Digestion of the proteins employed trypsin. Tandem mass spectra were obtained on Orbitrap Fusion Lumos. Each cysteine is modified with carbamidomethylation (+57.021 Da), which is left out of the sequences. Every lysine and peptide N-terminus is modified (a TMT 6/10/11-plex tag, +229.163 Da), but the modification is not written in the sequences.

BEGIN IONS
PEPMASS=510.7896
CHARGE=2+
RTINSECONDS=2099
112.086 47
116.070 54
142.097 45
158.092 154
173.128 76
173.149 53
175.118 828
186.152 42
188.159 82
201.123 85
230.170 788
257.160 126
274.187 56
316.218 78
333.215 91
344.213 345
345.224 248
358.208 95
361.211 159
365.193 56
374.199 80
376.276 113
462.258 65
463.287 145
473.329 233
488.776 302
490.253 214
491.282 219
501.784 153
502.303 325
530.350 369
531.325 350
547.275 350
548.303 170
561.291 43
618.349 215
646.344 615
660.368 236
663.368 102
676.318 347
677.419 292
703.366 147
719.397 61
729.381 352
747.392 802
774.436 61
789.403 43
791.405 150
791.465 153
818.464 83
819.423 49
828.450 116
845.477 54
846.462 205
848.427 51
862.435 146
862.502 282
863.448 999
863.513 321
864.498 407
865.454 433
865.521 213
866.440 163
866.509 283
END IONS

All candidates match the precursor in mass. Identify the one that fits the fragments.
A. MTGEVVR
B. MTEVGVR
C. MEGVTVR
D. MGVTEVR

Option C. Matched b and y ions per candidate: 8 for A, 7 for B, 10 for C and 7 for D.

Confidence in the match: 0.99
Marked peaks: Imm-R-NH3 at 112.09, y1-NH3 at 158.09, y1 at 175.12, tag ion at 230.17, y2-NH3 at 257.16, y2 at 274.19, a1 at 333.22, y3-NH3 at 358.21, b1 at 361.21, a2 at 462.26, b2 at 490.25, p-H2O²⁺ at 501.78, y5 at 531.33, b3 at 547.28, a4 at 618.35, b4 at 646.34, y6 at 660.37, a5 at 719.40, b5-H2O at 729.38, b5 at 747.39, a6 at 818.46, b6-H2O at 828.45, b6 at 846.46